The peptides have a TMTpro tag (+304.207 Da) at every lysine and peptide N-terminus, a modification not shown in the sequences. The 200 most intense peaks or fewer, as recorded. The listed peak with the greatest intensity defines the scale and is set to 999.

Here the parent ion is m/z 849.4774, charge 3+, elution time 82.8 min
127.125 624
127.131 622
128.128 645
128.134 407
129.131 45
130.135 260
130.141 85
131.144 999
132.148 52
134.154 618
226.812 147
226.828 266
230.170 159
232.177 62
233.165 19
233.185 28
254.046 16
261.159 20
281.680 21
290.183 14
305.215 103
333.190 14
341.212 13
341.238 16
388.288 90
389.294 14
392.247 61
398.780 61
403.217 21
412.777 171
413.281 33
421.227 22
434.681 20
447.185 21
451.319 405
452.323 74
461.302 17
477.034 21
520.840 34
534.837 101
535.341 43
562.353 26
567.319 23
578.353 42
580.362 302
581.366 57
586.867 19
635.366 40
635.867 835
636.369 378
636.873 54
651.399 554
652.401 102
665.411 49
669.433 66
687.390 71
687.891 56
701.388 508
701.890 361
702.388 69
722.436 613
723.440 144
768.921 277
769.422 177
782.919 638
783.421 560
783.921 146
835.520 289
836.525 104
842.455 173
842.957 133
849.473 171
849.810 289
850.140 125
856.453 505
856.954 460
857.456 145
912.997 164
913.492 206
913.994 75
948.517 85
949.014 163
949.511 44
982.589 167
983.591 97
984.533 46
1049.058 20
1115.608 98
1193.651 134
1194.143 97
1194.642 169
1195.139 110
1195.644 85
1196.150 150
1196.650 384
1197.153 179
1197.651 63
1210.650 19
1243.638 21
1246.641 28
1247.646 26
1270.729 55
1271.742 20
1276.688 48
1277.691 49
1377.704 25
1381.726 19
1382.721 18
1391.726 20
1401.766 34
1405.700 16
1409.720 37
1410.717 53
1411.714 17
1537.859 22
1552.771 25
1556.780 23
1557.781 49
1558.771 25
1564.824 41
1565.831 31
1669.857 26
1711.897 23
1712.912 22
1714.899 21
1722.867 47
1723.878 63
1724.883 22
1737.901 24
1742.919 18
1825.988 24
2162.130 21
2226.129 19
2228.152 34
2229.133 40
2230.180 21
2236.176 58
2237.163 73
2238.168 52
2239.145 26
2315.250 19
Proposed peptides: {"SKPFSDMYFLAAEK": 0.99}
Modifications: only the fixed ones
Mass error: +1.2 ppm
Explained intensity: 76%
Bond coverage: 13 of 13
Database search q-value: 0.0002
Precursor neutral mass: 2545.410 Da
Matched peaks: {"127.125": "reporter", "127.131": "reporter", "128.128": "reporter", "128.134": "reporter", "129.131": "reporter", "130.135": "reporter", "130.141": "reporter", "131.144": "reporter", "132.148": "reporter", "134.154": "reporter", "233.165": "int. FL-CO", "261.159": "int. FL", "281.680": "y2-H2O++", "305.215": "whole tag", "392.247": "b1", "412.777": "b2++", "413.281": "b2++ isotope", "447.185": "int. PFSD", "451.319": "y1", "452.323": "y1 isotope", "461.302": "b3++", "534.837": "b4++", "535.341": "b4++ isotope", "562.353": "y2-H2O", "578.353": "b5++", "580.362": "y2", "581.366": "y2 isotope", "635.867": "b6++", "636.369": "b6++ isotope", "636.873": "b6++ 2nd isotope", "651.399": "y3", "652.401": "y3 isotope", "701.388": "b7++", "701.890": "b7++ isotope", "702.388": "b7++ 2nd isotope", "722.436": "y4", "723.440": "y4 isotope", "782.919": "b8++", "783.421": "b8++ isotope", "783.921": "b8++ 2nd isotope", "835.520": "y5", "836.525": "y5 isotope", "849.473": "prec+++", "849.810": "prec+++ isotope", "850.140": "prec+++ 2nd isotope", "856.453": "b9++", "856.954": "b9++ isotope", "857.456": "b9++ 2nd isotope", "912.997": "b10++", "913.492": "b10++ isotope", "913.994": "b10++ 2nd isotope", "948.517": "b11++", "949.014": "b11++ isotope", "949.511": "b11++ 2nd isotope", "982.589": "y6", "983.591": "y6 isotope", "1270.729": "b6", "1271.742": "b6 isotope", "1276.688": "y8", "1277.691": "y8 isotope", "1391.726": "y9", "1401.766": "b7", "1564.824": "b8", "1565.831": "b8 isotope", "1711.897": "b9", "1712.912": "b9 isotope", "1722.867": "y12", "1723.878": "y12 isotope", "1724.883": "y12 2nd isotope"}

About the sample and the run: Protease for the digest: trypsin. The data come from Orbitrap Fusion Lumos.